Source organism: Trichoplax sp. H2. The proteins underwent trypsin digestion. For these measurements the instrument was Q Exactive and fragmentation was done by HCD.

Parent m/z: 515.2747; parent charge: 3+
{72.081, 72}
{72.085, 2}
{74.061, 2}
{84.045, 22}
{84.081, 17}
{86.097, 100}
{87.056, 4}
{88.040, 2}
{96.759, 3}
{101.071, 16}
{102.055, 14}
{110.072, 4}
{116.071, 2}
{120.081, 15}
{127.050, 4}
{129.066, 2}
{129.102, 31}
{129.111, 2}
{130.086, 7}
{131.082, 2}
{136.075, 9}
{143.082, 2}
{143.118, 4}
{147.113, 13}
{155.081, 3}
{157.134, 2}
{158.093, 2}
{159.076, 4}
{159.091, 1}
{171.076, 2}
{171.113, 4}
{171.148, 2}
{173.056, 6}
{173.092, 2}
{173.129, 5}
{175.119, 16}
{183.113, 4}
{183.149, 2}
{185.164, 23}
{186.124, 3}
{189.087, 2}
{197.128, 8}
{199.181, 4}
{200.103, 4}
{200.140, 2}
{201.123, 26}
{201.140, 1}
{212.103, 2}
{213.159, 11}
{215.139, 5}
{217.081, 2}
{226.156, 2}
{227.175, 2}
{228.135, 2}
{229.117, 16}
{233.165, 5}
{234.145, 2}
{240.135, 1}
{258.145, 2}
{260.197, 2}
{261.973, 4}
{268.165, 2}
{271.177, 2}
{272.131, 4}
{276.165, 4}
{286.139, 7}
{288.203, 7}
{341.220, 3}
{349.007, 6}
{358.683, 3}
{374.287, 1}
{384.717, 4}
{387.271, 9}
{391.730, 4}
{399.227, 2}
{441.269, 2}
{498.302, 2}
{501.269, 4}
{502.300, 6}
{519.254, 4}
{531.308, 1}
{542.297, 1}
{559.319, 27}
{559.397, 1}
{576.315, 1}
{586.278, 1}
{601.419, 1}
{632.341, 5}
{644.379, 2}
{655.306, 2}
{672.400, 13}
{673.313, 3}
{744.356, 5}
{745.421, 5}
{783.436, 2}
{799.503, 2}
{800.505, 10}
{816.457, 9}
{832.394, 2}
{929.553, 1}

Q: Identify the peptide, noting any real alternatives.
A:
#1 GDGKIDSAQLGDVLR | 99%

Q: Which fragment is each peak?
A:
175.119: y1
288.203: y2
387.271: y3
502.300: y4
559.319: y5
672.400: y6
173.056: b2
586.278: b6
673.313: b7
744.356: b8
158.093: y1-NH3
271.177: y2-NH3
542.297: y5-NH3
783.436: y7-NH3
391.730: y7-H2O 2+
171.076: b4-NH3 2+
655.306: b7-H2O
286.139: int LGD
72.081: immonium V
84.045: immonium Q-NH3
84.081: immonium K-NH3
86.097: immonium L/I
88.040: immonium D
101.071: immonium Q